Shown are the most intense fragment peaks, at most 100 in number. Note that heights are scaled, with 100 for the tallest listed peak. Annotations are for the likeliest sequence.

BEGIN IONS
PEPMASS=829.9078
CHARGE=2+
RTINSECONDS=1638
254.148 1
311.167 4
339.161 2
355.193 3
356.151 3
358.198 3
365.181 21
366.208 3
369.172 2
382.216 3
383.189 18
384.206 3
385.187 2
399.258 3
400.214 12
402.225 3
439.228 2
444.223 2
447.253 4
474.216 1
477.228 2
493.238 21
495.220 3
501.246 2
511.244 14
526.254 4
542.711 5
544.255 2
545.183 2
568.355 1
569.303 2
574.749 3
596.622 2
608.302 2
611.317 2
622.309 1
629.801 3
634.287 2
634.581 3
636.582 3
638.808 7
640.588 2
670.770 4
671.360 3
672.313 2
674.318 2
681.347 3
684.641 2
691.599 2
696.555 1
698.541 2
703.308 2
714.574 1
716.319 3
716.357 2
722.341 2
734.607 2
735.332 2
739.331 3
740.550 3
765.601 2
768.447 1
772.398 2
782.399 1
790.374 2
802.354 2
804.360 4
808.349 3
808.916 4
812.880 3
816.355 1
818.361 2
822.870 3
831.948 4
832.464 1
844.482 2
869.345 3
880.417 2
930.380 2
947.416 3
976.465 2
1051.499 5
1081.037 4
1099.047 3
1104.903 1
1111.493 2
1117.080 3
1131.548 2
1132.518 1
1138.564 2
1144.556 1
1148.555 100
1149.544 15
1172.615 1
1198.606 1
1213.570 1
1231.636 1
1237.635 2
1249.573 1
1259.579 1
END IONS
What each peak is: 254.148 -> a3+, 355.193 -> a4+, 365.181 -> b4-H2O+, 383.189 -> b4+, 400.214 -> int. GITQ, 447.253 -> y4+, 493.238 -> b5-H2O+, 511.244 -> b5+, 526.254 -> y10++, 608.302 -> b6+, 629.801 -> y12-H2O++, 638.808 -> y12++, 681.347 -> y6+, 782.399 -> y7+, 1051.499 -> y10+, 1148.555 -> y11+, 1259.579 -> y12-NH3+
Candidate: (-17.03)-QGITQPPGDTAYNVSK
Confidence: 90%
Error: +3.8 ppm
Backbone bonds with an ion: 6 of 15
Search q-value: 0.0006
Protein: Short chain dehydrogenase (CCNA_03799, A0A0H3CG21)
Species: Caulobacter vibrioides
Stretches of unproven order: Q1-T4, P7-D9, A11-Y12, N13-K16

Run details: The material is from Caulobacter vibrioides NA1000. Sample details: strain: NA1000; medium: PYE. Enzymatic digestion was performed using trypsin. Instrument used: timsTOF Pro.